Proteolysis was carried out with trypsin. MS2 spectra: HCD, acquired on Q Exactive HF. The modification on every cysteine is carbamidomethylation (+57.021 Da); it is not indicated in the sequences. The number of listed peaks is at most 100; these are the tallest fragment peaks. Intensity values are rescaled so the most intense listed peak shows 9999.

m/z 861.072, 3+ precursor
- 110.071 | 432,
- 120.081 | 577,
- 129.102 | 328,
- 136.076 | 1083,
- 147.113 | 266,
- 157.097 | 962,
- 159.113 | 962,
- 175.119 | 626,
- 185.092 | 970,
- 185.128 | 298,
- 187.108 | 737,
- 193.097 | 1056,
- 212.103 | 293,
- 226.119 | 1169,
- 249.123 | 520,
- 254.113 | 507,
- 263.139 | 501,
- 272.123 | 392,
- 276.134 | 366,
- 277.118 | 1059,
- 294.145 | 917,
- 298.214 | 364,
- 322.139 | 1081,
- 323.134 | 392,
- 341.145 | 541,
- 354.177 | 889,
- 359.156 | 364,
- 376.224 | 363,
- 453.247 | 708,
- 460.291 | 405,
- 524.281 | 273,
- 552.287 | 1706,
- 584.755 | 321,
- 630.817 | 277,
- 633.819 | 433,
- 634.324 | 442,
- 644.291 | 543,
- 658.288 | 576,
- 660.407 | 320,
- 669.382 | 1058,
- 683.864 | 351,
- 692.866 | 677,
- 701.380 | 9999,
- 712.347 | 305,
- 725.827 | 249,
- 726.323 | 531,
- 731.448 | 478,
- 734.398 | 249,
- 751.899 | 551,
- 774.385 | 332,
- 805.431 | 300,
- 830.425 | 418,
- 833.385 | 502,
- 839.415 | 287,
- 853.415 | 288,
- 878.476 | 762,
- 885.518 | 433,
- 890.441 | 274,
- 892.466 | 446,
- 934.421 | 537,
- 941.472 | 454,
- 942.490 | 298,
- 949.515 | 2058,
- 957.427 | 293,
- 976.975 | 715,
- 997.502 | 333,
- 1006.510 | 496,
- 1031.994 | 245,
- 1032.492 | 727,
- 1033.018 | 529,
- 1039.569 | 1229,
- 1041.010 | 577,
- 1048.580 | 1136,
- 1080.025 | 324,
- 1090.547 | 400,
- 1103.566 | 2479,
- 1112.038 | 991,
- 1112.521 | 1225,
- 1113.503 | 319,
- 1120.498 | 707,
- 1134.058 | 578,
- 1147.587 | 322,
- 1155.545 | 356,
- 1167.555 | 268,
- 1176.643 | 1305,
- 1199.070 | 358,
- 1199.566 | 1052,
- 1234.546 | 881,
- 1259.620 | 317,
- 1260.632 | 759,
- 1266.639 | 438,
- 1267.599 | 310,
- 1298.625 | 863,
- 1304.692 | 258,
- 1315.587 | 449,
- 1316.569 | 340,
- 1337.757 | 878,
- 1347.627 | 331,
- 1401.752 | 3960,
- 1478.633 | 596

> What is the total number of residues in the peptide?
The peptide has 23 residues.

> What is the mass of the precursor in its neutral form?
The neutral mass is 2580.194 Da, from (m/z − 1.00728) × 3.

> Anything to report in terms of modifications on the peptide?
Yes. Reportable: oxidation on M19.

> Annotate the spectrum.
mz,ion
175.119,y1
734.398,y5
805.431,y6
892.466,y7
1006.510,y8
1103.566,y9
552.287,y9^2
1266.639,y10
633.819,y10^2
890.441,y15^2
1112.038,y19^2
1155.545,y20^2
1199.070,y21^2
185.092,b2
272.123,b3
359.156,b4
584.755,b12^2
1315.587,b13
658.288,b13^2
1478.633,b14
1039.569,y9-CH4SO
1080.025,y19-CH4SO^2
254.113,b3-H2O
341.145,b4-H2O
157.097,a2
110.071,Imm-H
120.081,Imm-F
136.076,Imm-Y
634.324,y10^2 M+1

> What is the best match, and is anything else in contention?
SPSSPVSCHATGFYPNSAM[Oxidation]LLWR - firm, 99%

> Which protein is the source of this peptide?
MHC class Ia chain isoform 14 (SMAX5B_015882, A0A2U9CX48), residues 208 to 230 (shared; other genes: 11).